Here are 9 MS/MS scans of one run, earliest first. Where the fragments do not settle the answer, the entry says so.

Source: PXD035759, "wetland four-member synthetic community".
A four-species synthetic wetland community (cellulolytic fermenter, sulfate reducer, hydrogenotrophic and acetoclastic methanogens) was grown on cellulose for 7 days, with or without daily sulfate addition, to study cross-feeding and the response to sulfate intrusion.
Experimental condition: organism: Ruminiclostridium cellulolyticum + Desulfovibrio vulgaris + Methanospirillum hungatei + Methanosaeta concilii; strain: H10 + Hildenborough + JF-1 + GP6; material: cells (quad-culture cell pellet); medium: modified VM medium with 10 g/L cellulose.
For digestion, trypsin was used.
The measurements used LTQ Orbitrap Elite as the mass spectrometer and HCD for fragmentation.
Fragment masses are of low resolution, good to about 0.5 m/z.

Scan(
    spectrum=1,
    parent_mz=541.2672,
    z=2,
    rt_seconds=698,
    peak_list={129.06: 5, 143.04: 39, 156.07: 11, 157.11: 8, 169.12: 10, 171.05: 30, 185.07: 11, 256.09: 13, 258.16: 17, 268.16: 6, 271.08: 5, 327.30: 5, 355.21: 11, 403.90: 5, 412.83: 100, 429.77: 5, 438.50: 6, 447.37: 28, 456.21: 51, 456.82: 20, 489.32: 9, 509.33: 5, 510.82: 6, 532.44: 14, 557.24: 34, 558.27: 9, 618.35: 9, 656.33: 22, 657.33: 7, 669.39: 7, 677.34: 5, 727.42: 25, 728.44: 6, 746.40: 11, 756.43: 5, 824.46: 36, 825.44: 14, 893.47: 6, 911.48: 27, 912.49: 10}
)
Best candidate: unknown
Observed mass: 1080.520 Da

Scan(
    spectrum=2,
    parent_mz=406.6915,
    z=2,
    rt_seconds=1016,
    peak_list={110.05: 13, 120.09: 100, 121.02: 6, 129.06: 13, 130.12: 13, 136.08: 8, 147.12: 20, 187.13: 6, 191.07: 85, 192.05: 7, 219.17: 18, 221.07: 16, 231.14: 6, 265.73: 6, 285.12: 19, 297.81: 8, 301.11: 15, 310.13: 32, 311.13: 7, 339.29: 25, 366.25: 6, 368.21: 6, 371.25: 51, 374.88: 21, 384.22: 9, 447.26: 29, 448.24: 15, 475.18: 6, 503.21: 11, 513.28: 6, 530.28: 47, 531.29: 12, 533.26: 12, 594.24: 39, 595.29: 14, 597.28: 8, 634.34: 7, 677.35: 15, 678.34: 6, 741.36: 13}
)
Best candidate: unknown
Observed mass: 811.368 Da

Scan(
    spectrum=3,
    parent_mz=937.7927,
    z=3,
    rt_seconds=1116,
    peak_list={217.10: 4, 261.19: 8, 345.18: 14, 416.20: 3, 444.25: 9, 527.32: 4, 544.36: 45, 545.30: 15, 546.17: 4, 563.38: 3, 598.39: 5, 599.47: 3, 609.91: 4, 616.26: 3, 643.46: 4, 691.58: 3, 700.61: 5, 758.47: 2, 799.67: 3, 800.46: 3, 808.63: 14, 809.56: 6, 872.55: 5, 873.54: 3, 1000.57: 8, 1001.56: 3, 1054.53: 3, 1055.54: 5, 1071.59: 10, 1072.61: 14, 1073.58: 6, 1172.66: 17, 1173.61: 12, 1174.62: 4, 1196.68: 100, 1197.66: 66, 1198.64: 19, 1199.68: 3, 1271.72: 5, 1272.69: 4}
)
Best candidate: none found
Observed mass: 2810.356 Da

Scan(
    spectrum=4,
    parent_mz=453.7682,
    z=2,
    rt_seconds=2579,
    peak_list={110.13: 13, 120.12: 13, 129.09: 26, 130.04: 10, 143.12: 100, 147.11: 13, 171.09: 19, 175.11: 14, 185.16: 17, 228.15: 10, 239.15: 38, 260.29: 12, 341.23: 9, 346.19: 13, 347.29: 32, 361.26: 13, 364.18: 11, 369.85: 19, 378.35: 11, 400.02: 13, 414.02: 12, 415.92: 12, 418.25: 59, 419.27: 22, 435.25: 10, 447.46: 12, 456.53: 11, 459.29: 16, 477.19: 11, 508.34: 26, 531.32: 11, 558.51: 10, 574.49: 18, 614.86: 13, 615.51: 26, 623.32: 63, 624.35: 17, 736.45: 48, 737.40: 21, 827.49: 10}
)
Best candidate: GLIDFTIK
Certainty: 98%
Mods: none
Cleavages seen: 6 of 7
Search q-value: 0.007
Protein: Methyl-accepting chemotaxis sensory transducer (Ccel_2526, B8I689)
Position in protein: 599-606
Observed mass: 905.522 Da
Residues whose order the peaks leave open: G1-L2
Assigned peaks: imm. F at 120.12 | y(1)-H2O at 129.09 | a(2) at 143.12 | y(1) at 147.11 | b(2) at 171.09 | y(2) at 260.29 | y(3) at 361.26 | y(4) at 508.34 | y(5) at 623.32 | y(5) iso1 at 624.35 | y(6) at 736.45 | y(6) iso1 at 737.40

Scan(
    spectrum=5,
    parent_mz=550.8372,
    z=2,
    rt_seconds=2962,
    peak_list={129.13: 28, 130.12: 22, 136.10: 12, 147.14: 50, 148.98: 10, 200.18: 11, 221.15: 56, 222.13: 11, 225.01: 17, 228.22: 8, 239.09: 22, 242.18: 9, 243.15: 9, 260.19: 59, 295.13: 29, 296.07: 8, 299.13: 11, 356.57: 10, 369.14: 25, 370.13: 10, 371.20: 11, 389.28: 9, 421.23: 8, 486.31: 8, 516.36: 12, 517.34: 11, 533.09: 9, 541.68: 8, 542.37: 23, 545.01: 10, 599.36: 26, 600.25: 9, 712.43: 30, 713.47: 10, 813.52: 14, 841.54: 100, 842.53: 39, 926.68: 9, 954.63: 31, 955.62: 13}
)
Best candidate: KNIVKELEK
Certainty: 65%
Observed mass: 1099.660 Da
Assigned peaks: y(1)-H2O at 129.13 | y(1) at 147.14 | b(2)-H2O at 225.01 | b(2) at 243.15 | y(3)-H2O at 371.20 | y(3) at 389.28 | parent-H2O^2 at 541.68 | b(6) at 712.43 | b(6) iso1 at 713.47 | y(7)-NH3 at 841.54 | y(7)-NH3 iso1 at 842.53 | b(8) at 954.63 | b(8) iso1 at 955.62

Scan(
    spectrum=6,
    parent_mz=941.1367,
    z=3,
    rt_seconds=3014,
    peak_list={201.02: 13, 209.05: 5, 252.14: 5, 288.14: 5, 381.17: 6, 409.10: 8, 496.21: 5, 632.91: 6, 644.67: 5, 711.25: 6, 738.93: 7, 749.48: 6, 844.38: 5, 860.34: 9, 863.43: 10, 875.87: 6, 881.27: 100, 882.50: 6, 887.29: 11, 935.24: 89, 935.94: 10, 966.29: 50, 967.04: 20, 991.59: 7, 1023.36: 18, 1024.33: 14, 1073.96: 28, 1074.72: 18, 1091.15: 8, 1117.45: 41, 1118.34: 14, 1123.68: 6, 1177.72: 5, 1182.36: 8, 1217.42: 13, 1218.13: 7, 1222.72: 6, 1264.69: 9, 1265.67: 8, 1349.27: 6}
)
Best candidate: no reliable match
Observed mass: 2820.388 Da

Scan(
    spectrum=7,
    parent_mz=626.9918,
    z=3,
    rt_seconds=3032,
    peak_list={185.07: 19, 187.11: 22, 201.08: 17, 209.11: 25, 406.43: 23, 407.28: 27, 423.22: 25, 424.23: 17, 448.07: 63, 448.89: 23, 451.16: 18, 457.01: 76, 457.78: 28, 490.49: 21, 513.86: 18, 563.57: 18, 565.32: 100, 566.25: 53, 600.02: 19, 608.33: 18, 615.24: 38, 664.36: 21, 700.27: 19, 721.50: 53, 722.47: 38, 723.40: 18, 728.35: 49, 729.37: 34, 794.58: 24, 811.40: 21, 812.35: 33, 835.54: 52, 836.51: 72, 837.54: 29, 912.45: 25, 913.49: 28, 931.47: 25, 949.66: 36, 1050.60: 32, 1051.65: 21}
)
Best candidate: no peptide assigned
Observed mass: 1877.954 Da

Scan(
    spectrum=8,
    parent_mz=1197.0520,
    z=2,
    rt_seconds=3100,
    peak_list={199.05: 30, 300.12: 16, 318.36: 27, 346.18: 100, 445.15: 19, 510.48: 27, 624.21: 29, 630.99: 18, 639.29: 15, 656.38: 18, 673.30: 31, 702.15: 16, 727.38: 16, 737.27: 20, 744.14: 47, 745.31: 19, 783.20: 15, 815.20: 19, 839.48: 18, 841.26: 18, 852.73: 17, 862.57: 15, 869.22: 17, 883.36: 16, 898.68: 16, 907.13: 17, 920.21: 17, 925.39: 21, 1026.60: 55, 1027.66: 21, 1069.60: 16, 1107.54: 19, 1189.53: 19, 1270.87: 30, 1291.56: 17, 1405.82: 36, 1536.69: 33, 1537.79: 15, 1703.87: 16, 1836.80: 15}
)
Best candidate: no peptide assigned
Observed mass: 2392.089 Da

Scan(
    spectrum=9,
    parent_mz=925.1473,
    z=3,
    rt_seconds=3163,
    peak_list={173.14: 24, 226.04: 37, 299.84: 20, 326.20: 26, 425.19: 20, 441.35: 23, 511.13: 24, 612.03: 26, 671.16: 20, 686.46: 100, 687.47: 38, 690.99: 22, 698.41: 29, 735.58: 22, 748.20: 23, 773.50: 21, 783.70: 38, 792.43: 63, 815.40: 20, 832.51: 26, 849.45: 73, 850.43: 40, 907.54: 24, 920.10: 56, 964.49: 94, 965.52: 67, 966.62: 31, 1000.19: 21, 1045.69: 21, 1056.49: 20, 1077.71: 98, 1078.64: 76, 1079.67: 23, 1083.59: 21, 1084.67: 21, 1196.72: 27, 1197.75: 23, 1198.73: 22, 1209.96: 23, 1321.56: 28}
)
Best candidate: ATAIDIFHVDITNDGLLDYPLDITK
Certainty: 90%
Mods: none
Cleavages seen: 8 of 24
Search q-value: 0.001
Protein: Type 3a cellulose-binding domain protein (Ccel_1491, B8I218)
Position in protein: 1992-2016
Observed mass: 2772.420 Da
Residues whose order the peaks leave open: A1-T2, A3-D10, T12-G15, P20-K25
Assigned peaks: b(2) at 173.14 | y(7)^2 at 425.19 | y(6) at 686.46 | y(6) iso1 at 687.47 | b(15)-H2O^2 at 783.70 | b(15)^2 at 792.43 | y(7)-NH3 at 832.51 | y(7) at 849.45 | y(7) iso1 at 850.43 | y(8) at 964.49 | y(8) iso1 at 965.52 | y(9) at 1077.71 | y(9) iso1 at 1078.64 | b(10) at 1083.59 | b(11) at 1196.72 | b(11) iso1 at 1197.75